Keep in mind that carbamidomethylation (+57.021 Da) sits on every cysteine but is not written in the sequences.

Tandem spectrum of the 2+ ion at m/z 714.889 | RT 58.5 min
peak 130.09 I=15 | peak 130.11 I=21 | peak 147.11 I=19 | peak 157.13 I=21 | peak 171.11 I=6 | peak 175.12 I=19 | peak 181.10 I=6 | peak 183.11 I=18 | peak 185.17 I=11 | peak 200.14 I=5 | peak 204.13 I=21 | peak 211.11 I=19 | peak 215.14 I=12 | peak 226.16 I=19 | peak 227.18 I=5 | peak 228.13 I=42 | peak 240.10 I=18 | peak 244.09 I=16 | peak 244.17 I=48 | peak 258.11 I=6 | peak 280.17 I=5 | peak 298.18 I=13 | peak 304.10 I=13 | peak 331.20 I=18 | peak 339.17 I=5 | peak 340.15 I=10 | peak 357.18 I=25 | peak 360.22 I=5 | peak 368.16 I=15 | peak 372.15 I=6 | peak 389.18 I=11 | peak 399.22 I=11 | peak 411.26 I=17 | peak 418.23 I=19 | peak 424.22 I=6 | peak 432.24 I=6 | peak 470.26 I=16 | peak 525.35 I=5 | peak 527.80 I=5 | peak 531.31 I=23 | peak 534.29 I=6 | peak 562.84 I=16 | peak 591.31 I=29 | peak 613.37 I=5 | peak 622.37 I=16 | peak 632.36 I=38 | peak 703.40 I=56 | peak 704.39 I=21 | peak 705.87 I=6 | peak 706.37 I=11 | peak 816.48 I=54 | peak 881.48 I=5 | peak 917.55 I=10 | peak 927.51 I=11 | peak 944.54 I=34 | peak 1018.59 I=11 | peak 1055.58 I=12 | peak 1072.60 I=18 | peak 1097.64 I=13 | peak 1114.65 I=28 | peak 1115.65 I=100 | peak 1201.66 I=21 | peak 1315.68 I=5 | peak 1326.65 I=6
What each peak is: 703.40 -> y_7; 816.48 -> y_8; 244.17 -> y_2; 228.13 -> b_2; 632.36 -> y_6; 944.54 -> y_9; 357.18 -> b_3; 531.31 -> y_5; 418.23 -> y_4; 211.11 -> b_2-NH3; 226.16 -> y_2-H2O; 147.11 -> y_1; 331.20 -> y_3; 240.10 -> internal EQ-H2O; 1072.60 -> y_10; 244.09 -> internal NE; 130.09 -> y_1-NH3; 1055.58 -> y_10-NH3; 215.14 -> internal TL; 706.37 -> parent-NH3++; 927.51 -> y_9-NH3; 340.15 -> b_3-NH3; 372.15 -> internal NEQ; 258.11 -> internal EQ; 339.17 -> b_3-H2O; 1315.68 -> y_12; 527.80 -> y_10-H2O++; 200.14 -> a_2
Best candidate: LNEQQLATLSSPK (prob. 0.99)
Chemical formula: C61H105N17O22; Calculated mass: 1427.7620 Da; Matched intensity: 51%; Bond coverage: 12 of 12; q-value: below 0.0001; Species: Cajanus cajan; Precursor neutral mass: 1427.763 Da
Apparently also in the isolation window: AIKPTVLIGSSGVGK/2 at m/z 713.94, with 204.13 -> y_2; 360.22 -> y_4; 534.29 -> y_6; 591.31 -> y_7; 704.39 -> y_8; 1114.65 -> y_12

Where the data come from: The sample originates from Cajanus cajan. Recorded for this sample: material: leaf. Proteolysis was carried out with trypsin. The peptides were measured on Q Exactive HF.